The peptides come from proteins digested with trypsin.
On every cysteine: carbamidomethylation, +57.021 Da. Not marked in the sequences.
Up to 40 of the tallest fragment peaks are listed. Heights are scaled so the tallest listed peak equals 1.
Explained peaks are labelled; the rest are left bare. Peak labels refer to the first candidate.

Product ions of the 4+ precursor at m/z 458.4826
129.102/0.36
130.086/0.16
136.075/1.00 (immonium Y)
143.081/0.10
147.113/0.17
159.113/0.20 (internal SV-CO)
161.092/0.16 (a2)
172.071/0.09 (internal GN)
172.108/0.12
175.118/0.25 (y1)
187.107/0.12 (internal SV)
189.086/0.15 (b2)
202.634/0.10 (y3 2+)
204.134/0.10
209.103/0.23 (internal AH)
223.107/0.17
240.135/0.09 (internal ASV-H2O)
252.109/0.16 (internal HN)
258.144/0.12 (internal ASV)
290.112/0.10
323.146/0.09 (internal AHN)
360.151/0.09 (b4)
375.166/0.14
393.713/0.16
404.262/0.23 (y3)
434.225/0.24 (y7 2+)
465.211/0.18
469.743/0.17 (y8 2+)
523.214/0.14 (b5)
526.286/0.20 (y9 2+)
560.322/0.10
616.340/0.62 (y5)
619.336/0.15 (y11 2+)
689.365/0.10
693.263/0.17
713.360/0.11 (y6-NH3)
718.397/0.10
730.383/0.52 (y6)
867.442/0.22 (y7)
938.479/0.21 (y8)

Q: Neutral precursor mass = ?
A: 1829.901 Da = 4 × (m/z − 1.00728).

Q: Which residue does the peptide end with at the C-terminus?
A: Arginine, symbol R.

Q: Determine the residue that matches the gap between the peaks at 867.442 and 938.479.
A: It works out to 71.037, which fits alanine (A) (residue mass 71.037).

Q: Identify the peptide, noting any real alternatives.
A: TSGNYASVIAHNPDTKR, probability 0.99

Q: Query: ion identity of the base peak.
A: The ion observed at m/z 136.075 is immonium Y. It represents the immonium ion of tyrosine.

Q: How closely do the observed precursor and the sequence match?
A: Calculation gives m/z 458.4828, hence an error of -0.4 ppm.

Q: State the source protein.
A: Large ribosomal subunit protein uL2 (AaeL_AAEL000987, Q17ML8, Aedes aegypti), residues 129 to 145.

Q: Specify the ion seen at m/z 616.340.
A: m/z 616.340 is due to y5, that is, the last 5 residues (PDTKR), charge 1+.